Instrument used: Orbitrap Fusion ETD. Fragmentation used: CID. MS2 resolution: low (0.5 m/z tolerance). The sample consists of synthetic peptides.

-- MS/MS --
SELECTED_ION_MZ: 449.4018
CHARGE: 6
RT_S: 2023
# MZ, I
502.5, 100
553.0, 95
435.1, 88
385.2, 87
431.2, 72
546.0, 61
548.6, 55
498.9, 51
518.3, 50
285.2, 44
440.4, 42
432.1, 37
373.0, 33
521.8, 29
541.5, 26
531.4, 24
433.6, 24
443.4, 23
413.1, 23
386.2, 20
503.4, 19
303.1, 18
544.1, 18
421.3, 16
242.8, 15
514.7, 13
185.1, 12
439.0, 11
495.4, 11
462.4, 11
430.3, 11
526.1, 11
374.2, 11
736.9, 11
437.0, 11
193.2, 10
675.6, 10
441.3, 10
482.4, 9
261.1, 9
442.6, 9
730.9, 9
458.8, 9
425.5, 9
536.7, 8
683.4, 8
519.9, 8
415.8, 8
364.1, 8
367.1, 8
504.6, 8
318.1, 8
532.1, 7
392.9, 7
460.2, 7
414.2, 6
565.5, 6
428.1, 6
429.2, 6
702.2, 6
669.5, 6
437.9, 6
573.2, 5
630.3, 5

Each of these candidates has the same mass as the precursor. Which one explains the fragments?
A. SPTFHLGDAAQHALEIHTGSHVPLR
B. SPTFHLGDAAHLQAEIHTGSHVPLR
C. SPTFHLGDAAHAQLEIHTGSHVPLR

Candidate B, SPTFHLGDAAHLQAEIHTGSHVPLR. Matched b and y fragment ions: 16 for A, 18 for B and 16 for C.

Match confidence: 0.95
Explained peaks: 185.1 -> b2, 242.8 -> y4 2+, 385.2 -> y3, 386.2 -> y3 iso1, 502.5 -> y9 2+, 683.4 -> b6